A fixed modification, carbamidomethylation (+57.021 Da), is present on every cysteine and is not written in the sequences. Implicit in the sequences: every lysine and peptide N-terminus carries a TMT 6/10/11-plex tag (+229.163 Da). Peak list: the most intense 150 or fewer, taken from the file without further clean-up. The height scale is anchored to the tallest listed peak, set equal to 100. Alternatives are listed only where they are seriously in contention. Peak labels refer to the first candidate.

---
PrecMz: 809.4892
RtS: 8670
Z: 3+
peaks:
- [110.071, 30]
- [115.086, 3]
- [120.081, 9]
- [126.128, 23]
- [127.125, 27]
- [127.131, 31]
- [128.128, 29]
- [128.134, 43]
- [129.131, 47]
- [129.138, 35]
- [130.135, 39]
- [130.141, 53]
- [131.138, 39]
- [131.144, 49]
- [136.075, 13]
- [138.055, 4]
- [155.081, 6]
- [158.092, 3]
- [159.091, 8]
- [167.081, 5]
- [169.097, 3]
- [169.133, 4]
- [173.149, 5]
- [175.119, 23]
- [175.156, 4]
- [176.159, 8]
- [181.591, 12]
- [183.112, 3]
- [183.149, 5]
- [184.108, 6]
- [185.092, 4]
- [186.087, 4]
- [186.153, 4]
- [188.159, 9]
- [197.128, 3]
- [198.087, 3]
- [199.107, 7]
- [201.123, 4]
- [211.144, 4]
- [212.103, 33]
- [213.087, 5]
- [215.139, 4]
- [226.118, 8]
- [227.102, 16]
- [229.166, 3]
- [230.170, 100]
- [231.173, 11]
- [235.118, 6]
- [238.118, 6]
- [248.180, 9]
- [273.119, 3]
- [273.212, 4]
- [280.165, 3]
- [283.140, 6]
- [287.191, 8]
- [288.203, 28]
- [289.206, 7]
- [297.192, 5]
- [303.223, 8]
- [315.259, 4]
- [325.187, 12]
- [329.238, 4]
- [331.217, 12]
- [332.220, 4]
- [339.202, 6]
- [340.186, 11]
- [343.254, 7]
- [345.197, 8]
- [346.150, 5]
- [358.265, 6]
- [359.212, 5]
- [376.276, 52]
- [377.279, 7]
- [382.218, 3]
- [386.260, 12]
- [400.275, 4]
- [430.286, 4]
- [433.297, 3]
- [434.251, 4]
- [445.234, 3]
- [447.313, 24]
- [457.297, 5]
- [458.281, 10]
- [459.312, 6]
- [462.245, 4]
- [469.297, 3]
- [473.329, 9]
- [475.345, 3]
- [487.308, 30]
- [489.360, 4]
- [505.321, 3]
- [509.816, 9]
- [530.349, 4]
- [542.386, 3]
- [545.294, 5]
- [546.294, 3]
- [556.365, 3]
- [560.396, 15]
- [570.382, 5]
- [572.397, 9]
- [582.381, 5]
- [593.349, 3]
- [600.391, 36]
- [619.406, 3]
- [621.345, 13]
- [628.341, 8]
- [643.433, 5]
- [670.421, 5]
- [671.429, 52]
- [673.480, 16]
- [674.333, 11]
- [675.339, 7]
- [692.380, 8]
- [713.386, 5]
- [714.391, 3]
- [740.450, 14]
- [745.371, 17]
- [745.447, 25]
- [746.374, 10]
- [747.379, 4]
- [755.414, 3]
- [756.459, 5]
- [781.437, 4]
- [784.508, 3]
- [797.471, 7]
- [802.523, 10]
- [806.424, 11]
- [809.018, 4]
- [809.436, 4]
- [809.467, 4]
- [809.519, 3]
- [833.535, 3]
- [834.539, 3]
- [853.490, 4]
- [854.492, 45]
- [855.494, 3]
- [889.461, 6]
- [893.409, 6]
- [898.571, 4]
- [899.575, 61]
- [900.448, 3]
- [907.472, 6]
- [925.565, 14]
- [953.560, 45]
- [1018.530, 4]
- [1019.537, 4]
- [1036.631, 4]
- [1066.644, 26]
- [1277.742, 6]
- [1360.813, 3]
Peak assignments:
- imm H, 110.071
- reporter ion, 126.128
- reporter ion, 127.125
- reporter ion, 127.131
- reporter ion, 128.128
- reporter ion, 128.134
- reporter ion, 129.131
- reporter ion, 129.138
- reporter ion, 130.135
- reporter ion, 130.141
- reporter ion, 131.138
- reporter ion, 131.144
- int(VT-H2O), 183.112
- int(LP-CO), 183.149
- int(PN-CO), 184.108
- int(TI-H2O), 197.128
- int(AS(-18.01)G), 198.087
- int(PE-CO), 199.107
- int(VT), 201.123
- int(LP), 211.144
- int(PN), 212.103
- int(TI), 215.139
- int(PE), 227.102
- cleaved tag, 230.170
- cleaved tag isotope, 231.173
- int(HP), 235.118
- int(S(-18.01)GGV), 283.140
- b1, 287.191
- int(LPN), 325.187
- int(PEL), 340.186
- a2, 358.265
- y1, 376.276
- y1 isotope, 377.279
- b2, 386.260
- y2-NH3, 430.286
- y2, 447.313
- a3, 459.312
- int(PNIH), 462.245
- b3-H2O, 469.297
- b3, 487.308
- y7-H2O²⁺, 509.816
- y3-H2O, 542.386
- y3, 560.396
- a4, 572.397
- b4-H2O, 582.381
- b4, 600.391
- a5, 643.433
- b5, 671.429
- y4, 673.480
- b6, 740.450
- y5-H2O, 784.508
- b7, 797.471
- y5, 802.523
- b8, 854.492
- b8 isotope, 855.494
- y6, 899.575
- a9, 925.565
- b9, 953.560
- y7, 1036.631
- b10, 1066.644
- b12, 1277.742
- y10, 1360.813
Call: GVTIAS(-18.01)GGVLPNIHPELLAK
Confidence: good
Alternatives: n/a
Precursor mass error: -0.2 ppm | Intensity explained: 69% | Cleavages seen: 18 of 19 | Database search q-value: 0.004 | Precursor neutral mass: 2425.446 Da | Order taken from the database: P11-N12

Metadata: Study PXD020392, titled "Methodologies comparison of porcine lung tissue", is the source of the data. Organism: Sus scrofa domesticus. Sample details: material: lung tissue; tmt mix: control and hydrogen sulfide inhalation lung samples; fraction: fraction 4. Digestion was done with trypsin. Which instrument and fragmentation? Orbitrap Fusion Lumos and HCD.